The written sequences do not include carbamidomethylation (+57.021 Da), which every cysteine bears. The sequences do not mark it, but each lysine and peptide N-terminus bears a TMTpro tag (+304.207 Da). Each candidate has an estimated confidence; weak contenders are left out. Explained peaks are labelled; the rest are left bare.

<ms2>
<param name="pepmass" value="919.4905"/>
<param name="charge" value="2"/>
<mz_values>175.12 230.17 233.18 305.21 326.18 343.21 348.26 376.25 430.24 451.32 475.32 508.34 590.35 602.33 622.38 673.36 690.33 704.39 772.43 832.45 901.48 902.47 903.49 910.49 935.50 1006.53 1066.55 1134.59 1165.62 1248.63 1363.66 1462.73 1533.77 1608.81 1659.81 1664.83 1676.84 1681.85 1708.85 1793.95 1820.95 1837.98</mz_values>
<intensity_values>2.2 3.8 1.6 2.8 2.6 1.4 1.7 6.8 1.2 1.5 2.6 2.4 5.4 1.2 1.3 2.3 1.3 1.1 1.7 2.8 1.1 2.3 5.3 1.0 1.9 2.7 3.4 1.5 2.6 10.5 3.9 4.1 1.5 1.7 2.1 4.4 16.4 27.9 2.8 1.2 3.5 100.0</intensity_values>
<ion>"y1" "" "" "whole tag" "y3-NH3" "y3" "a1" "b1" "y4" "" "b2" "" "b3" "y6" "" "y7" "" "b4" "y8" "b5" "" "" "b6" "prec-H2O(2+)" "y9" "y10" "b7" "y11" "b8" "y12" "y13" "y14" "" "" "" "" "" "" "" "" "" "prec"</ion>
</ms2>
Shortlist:
1) AVDNQAYVATASPAR - 99%
Modifications: only the fixed ones | Molecular formula: C73[13C]7H129N21[15N]2O26 | Calculated monoisotopic mass: 1836.9655 Da | Intensity explained: 69% | Cleavages seen: 12 of 14 | Source protein: omega-amidase (NIT2, A0A9F2N8R2) | Observed mass: 1836.966 Da

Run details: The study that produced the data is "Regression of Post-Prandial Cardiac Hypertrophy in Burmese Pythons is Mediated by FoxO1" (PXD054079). The sample analysed here came from Python bivittatus. Sample conditions: material: heart ventricle tissue; mixed: pooled feeding timepoints (TMT multiplex). The protein sample was treated with trypsin for digestion. Instrument used: Q Exactive HF-X. Multiply charged fragments may be listed at their singly charged m/z, since the data were charge-deconvoluted.